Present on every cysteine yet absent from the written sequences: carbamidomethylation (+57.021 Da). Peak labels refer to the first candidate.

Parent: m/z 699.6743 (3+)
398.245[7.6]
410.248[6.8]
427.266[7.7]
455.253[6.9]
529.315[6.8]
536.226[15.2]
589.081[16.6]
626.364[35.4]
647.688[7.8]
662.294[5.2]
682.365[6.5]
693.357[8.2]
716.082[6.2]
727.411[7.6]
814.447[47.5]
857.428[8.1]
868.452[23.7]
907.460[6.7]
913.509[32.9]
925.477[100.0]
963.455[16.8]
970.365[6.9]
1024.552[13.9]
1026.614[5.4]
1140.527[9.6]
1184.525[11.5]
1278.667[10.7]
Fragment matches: y5 (529.315), y6 (626.364), y7 (727.411), y8 (814.447), y9 (913.509), y10 (1026.614), b9 (970.365)
Sequence: THPDNGSM(ox)NTLVSTPPGSLR
How sure: very likely, 90%
Modifications: oxidation on M8
Chemical formula: C86H141N27O32S
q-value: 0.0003
Observed mass: 2096.001 Da
Residues whose order the peaks leave open: T1-N9, P16-R20

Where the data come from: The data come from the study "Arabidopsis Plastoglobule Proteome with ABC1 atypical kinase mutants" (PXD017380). The biological material was derived from Arabidopsis thaliana. Sample conditions: strain: Col-0; time: 2.5 weeks growth; medium: soil, 16 hour photoperiod. Digest: trypsin. The measurements were made on Q Exactive.